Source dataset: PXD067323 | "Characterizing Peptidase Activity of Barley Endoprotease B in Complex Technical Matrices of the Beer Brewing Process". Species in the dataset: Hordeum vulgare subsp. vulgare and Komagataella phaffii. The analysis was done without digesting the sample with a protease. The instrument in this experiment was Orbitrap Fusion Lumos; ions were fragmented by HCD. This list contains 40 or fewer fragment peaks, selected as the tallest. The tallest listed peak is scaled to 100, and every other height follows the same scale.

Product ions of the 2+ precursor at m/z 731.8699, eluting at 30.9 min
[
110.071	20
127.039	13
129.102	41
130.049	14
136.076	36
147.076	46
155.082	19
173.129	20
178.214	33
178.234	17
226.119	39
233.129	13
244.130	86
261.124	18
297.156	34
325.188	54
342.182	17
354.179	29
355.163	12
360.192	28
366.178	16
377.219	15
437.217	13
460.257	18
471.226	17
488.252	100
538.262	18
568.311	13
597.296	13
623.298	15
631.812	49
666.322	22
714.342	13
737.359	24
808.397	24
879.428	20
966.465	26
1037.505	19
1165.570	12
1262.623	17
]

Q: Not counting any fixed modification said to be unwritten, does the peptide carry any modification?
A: No reportable modification.

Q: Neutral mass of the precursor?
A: By the relation M = (m/z − 1.00728) × 2, M is 1461.725 Da.

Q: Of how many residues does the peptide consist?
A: The peptide is 17 residues long.

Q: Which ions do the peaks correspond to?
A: 136.076 is Y immonium, 173.129 is a2, 226.119 is PGA internal, 297.156 is PGAA internal, 538.262 is y5, 623.298 is y15-NH3^2, 631.812 is y15^2, 666.322 is y7, 737.359 is y8, 808.397 is y9, 879.428 is y10, 966.465 is y11, 1037.505 is y12, 1165.570 is y14, 1262.623 is y15

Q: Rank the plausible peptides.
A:
* VTPGAASAAAGAKNGYG (0.99)

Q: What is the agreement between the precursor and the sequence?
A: With a calculated m/z of 731.8679, the error comes to +2.8 ppm.